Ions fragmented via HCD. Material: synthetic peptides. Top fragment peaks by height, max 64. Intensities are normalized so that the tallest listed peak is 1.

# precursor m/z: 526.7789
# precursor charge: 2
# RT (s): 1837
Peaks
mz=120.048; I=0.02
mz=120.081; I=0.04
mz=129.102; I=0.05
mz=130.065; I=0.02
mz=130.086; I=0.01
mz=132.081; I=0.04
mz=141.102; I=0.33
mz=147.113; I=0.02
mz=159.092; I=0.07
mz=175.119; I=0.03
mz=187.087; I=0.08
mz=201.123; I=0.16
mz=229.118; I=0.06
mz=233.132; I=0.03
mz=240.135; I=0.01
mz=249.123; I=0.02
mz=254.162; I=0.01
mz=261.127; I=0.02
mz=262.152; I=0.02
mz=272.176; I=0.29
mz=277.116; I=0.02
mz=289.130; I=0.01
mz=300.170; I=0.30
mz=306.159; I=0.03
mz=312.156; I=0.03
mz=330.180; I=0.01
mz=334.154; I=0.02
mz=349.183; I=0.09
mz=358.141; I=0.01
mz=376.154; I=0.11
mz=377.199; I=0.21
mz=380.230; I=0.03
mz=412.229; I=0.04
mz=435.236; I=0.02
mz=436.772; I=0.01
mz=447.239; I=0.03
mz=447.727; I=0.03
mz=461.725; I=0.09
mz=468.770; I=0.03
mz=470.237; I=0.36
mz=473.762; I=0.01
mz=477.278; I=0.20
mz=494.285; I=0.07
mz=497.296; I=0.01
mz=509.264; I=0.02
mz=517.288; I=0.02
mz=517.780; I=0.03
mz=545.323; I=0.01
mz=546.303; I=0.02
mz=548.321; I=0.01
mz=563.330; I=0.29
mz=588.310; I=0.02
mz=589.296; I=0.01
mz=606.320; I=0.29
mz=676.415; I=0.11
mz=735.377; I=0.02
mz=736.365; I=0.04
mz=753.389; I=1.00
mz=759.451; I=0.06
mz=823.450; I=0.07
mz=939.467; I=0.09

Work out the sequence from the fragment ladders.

A precursor at m/z 526.7789 with charge 2+ means a neutral mass of 1051.543 Da.

Start at 19.018 (water plus a proton) and follow the y series from the C-terminus:
y1 175.119: +156.101 = R
y2 262.152: +87.033 = S
y3 349.183: +87.031 = S
y4 477.278: +128.095 = K
y5 606.320: +129.042 = E
y6 753.389: +147.069 = F
y7 939.467: +186.078 = W
The last y ion falls 113.08 short of MH+, which corresponds to L/I

b ions: N-terminus first, starting mass one proton (1.007):
b2 300.170: +299.163 = perhaps L/I + W (order unknown)
b3 447.239: +147.069 = F

The sequence assigned to this spectrum is LWFEKSSR, and its computed mass is 1051.545 Da. Note that the steps do not separate L from I.

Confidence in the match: 0.99
Identified fragments: {"y1": 175.119, "y2": 262.152, "y3": 349.183, "y4": 477.278, "y5": 606.320, "y6": 753.389, "y6++": 377.199, "y7": 939.467, "y7++": 470.237, "b2": 300.170, "b3": 447.239, "y5-H2O": 588.310, "y5-NH3": 589.296, "y6-H2O": 735.377, "y6-NH3": 736.365, "y7-NH3++": 461.725, "a2": 272.176, "prec-H2O++": 517.780, "FE-CO internal": 249.123, "FE internal": 277.116, "WF-CO internal": 306.159, "WF internal": 334.154, "imm. F": 120.081, "imm. W": 159.092}